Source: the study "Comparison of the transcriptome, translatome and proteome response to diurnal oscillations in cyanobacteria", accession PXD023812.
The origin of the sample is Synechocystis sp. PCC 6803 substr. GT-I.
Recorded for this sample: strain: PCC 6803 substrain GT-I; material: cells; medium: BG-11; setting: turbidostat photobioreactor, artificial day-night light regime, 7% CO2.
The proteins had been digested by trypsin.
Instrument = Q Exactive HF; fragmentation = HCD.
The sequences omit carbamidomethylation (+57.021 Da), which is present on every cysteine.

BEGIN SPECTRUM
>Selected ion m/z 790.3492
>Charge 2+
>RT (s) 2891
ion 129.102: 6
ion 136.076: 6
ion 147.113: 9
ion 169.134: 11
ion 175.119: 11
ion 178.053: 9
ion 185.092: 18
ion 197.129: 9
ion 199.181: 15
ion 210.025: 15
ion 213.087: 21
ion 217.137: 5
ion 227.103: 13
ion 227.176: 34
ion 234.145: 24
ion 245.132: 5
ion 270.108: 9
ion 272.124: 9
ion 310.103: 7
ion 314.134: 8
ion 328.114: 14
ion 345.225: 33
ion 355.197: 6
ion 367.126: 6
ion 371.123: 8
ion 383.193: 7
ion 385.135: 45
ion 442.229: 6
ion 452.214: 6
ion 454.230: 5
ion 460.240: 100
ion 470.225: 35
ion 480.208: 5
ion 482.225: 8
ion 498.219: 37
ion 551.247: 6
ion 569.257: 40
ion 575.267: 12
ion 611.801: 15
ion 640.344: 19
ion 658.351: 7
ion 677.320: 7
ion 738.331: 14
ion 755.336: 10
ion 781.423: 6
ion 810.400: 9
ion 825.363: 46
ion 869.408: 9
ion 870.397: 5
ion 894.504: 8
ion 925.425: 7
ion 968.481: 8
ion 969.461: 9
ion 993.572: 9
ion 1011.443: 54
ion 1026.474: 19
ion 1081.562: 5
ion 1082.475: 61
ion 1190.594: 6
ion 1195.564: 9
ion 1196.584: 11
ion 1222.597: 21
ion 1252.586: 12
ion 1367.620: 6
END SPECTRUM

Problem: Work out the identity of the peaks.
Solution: 147.113 y1 | 234.145 y2 | 460.240 y4 | 575.267 y5 | 738.331 y6 | 825.363 y7 | 1011.443 y8 | 1082.475 y9 | 1195.564 y10 | 1252.586 y11 | 1367.620 y12 | 213.087 b2 | 328.114 b3 | 385.135 b4 | 498.219 b5 | 569.257 b6 | 755.336 b7 | 129.102 y1-18 | 442.229 y4-18 | 310.103 b3-18 | 367.126 b4-18 | 480.208 b5-18 | 551.247 b6-18 | 185.092 a2 | 470.225 a5 | 227.103 PE internal | 270.108 PDG internal | 314.134 PES internal | 383.193 PDGL internal | 454.230 PDGLA internal | 136.076 Y immonium

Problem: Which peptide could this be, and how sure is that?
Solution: DPDGLAWSYDPESK
Confidence: very high, 99%

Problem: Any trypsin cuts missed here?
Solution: Missed sites: 0.

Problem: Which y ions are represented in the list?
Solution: y1, y2, y4, y5, y6, y7, y8, y9, y10, y11 and y12.